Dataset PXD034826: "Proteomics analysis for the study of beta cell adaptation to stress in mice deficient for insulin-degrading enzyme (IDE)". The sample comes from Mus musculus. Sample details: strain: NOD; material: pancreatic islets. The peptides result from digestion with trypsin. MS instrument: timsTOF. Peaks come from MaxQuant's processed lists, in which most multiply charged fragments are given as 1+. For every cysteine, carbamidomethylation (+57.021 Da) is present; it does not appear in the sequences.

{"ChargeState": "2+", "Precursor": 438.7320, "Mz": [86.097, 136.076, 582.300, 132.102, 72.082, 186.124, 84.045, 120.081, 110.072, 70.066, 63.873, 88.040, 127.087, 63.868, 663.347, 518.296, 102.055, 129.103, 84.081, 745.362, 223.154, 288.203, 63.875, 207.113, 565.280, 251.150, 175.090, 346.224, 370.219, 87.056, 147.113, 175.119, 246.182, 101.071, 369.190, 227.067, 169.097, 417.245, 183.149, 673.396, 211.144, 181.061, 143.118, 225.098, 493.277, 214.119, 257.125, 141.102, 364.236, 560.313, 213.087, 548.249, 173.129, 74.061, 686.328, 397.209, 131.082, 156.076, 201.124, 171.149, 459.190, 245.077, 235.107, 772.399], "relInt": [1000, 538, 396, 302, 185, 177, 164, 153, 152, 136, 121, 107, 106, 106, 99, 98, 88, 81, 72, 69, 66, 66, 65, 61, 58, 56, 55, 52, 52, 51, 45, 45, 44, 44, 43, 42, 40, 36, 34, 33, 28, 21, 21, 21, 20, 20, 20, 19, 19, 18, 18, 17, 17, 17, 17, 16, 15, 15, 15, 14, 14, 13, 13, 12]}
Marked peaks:
y1: 132.102
y5: 663.347
b2: 214.119
b3: 370.219
b5: 582.300
b6: 745.362
a1: 87.056
a2: 186.124
internal PD: 213.087
internal RPD: 369.190
immonium P: 70.066
immonium V: 72.082
immonium L/I: 86.097
immonium D: 88.040
immonium Y: 136.076
Likeliest peptide: NVRPDYL (likely, 75%)
Neutral mass: 875.449 Da